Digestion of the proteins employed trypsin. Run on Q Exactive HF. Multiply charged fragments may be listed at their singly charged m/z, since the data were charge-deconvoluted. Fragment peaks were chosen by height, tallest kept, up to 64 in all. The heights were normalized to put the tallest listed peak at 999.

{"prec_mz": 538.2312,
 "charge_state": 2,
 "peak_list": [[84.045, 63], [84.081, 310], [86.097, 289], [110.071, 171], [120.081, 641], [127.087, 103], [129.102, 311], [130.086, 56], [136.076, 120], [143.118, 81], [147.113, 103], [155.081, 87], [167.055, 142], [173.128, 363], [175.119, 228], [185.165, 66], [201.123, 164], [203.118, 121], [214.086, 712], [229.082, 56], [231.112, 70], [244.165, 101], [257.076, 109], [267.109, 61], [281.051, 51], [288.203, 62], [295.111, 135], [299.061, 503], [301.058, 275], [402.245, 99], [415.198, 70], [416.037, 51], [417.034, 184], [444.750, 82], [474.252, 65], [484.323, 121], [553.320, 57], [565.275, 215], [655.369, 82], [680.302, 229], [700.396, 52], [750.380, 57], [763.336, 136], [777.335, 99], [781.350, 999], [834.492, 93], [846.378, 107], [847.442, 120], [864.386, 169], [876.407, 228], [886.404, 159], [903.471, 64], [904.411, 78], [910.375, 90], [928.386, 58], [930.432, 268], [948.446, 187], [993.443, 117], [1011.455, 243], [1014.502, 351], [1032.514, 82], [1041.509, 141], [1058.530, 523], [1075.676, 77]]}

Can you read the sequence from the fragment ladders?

Since the precursor at m/z 538.2312 has charge 2+, its neutral mass is 1074.448 Da.

y-ion series, C-terminus onward, starting at 19.018 (water plus a proton):
y1 175.119: +156.101 = R
y2 288.203: +113.084 = L/I
y(n) 402.245: +114.042 = a gap consistent with N, or G + G
y(n) 565.275: +163.030 = M(+31.99)
y(n) 680.302: +115.027 = D
y(n) 781.350: +101.048 = T
y(n) 928.386: +147.036 = M(+15.99)
Last y -> MH+ (whole peptide): 147.07 = F

That gives FM[Oxidation]TDM[Dioxidation]<114.042>LR; these steps do not settle the rest. Mass does not tell L from I, so L stands for either.

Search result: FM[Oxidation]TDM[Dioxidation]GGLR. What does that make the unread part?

114.042 Da is GG, whose residues add up to 114.043.
Calculated mass 1074.447 Da; observed 1074.448 Da.

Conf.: high
Matched peaks: imm. L/I (86.097), imm. F (120.081), y(1) (175.119), b(2)-64 (231.112), y(2) (288.203), b(2) (295.111), y(4) (402.245), y(5) (565.275), y(6) (680.302), y(7)-18 (763.336), y(7) (781.350), y(8)-64 (864.386), y(8)-18 (910.375), y(8) (928.386)